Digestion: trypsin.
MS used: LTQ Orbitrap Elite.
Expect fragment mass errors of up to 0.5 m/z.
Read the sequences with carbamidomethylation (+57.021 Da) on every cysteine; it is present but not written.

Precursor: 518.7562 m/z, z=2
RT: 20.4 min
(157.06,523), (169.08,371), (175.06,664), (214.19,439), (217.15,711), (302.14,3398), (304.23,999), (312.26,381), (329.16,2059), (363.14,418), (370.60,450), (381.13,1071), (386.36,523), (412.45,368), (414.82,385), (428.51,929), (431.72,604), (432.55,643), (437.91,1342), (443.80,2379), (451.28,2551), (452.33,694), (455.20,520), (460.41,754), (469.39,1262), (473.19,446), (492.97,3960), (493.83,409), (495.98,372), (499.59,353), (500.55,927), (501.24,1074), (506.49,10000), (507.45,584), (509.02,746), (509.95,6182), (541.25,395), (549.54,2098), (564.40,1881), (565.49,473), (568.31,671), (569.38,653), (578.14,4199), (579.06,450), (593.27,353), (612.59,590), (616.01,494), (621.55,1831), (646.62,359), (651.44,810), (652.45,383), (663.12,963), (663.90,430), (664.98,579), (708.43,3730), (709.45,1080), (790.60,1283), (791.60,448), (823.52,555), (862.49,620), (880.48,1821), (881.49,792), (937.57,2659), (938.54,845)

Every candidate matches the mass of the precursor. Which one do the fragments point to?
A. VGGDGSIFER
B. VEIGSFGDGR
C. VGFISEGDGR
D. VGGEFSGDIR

Answer: A
b and y ions with a match: 17 for A, 4 for B, 7 for C and 10 for D.

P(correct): 99%
What each peak is: b2 at 157.06, y1 at 175.06, b3 at 214.19, y2 at 304.23, b4 at 329.16, b5 at 386.36, y3 at 451.28, y3 isotope at 452.33, b6-H2O at 455.20, y9++ at 469.39, b6 at 473.19, parent-H2O++ at 509.95, y4 at 564.40, y4 isotope at 565.49, b7-H2O at 568.31, y5 at 651.44, y5 isotope at 652.45, y6 at 708.43, y6 isotope at 709.45, y7 at 823.52, y8 at 880.48, y8 isotope at 881.49, y9 at 937.57, y9 isotope at 938.54